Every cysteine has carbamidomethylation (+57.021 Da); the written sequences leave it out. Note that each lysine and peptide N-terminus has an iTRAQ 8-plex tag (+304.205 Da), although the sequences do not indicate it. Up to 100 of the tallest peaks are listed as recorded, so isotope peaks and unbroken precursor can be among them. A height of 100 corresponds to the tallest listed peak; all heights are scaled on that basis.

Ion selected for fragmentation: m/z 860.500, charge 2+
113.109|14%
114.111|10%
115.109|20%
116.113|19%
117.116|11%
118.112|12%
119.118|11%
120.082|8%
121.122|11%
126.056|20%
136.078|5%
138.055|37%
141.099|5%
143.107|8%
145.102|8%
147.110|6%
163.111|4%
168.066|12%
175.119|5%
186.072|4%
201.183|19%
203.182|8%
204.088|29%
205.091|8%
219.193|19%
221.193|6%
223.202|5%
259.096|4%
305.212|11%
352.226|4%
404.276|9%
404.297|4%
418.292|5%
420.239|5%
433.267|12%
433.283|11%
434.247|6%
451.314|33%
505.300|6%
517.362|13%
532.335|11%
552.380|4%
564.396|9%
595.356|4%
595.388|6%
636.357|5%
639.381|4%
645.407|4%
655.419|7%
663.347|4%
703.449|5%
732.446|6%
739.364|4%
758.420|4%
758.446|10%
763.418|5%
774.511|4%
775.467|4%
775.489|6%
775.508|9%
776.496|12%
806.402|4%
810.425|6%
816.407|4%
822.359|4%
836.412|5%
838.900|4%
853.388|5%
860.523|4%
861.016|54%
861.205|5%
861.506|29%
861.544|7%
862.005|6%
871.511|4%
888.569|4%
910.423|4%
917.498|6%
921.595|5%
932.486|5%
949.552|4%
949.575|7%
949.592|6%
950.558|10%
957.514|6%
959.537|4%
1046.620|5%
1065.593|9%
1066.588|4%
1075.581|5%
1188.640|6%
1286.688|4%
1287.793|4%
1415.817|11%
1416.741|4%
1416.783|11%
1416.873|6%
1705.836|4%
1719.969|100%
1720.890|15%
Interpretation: QVISAFDGFK
Conf.: 90%
Modified residues: only the fixed ones; Explained intensity: 35%; Bond coverage: 8 of 9; Species: Arachis hypogaea; Order not fixed by the main ion series: G8-F9
Ion assignments:
1719.969 → precursor
451.314 → y(1)
115.109 → reporter
116.113 → reporter
113.109 → reporter
118.112 → reporter
433.267 → b(1)
532.335 → b(2)
119.118 → reporter
117.116 → reporter
121.122 → reporter
305.212 → tag ion
950.558 → b(6)
114.111 → reporter
1065.593 → b(7)
655.419 → y(3)
1188.640 → y(8)
732.446 → b(4)
917.498 → y(5)
1075.581 → y(7)
645.407 → b(3)
1066.588 → b(7)+i

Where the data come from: The sample was taken from Arachis hypogaea. Sample conditions: run type: fraction series; material: shell; extract: high-pH reversed-phase peptide fraction; itraq channels: mixed treatment conditions. Proteolytic enzyme: trypsin. The instrument was TripleTOF 5600.